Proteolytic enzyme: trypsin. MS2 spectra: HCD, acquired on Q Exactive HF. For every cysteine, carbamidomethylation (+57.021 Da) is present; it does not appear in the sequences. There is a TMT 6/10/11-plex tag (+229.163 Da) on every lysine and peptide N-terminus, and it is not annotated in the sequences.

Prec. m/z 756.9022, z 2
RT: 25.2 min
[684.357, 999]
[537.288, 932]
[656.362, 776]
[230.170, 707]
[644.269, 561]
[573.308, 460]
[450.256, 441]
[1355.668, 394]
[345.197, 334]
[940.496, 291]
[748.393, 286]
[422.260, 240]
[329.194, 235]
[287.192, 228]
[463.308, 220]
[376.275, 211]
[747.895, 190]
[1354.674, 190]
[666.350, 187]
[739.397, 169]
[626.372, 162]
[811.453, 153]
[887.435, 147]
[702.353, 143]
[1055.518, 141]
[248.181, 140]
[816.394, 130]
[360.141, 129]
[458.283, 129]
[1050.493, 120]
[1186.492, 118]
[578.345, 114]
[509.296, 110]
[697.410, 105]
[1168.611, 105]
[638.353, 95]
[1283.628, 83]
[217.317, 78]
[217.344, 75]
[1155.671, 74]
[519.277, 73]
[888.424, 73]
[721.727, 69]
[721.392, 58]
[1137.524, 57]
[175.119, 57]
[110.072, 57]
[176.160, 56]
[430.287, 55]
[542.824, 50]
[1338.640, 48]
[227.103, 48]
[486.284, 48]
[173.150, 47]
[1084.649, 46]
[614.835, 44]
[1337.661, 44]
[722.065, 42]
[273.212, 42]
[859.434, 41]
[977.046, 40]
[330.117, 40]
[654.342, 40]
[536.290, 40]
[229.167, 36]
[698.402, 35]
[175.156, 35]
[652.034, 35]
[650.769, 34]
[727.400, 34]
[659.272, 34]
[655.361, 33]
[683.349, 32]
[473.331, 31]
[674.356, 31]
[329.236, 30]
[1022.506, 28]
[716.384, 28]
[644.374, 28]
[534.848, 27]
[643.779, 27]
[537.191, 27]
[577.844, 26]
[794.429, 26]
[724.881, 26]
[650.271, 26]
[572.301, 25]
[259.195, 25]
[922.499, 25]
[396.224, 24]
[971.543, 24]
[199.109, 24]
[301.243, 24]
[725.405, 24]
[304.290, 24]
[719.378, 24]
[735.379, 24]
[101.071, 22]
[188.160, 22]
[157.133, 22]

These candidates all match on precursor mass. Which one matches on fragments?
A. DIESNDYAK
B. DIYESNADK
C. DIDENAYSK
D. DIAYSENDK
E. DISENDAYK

Answer: C

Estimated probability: 99%
Fragment assignments: 230.17 (cleaved tag), 345.20 (b1), 376.28 (y1), 430.29 (a2), 458.28 (b2), 463.31 (y2), 573.31 (b3), 626.37 (y3), 674.36 (a4), 697.41 (y4), 702.35 (b4), 747.90 (parent-H2O++), 748.39 (parent-NH3++), 794.43 (y5-NH3), 811.45 (y5), 816.39 (b5), 859.43 (a6), 887.44 (b6), 940.50 (y6), 1022.51 (a7), 1050.49 (b7), 1055.52 (y7), 1137.52 (b8), 1168.61 (y8)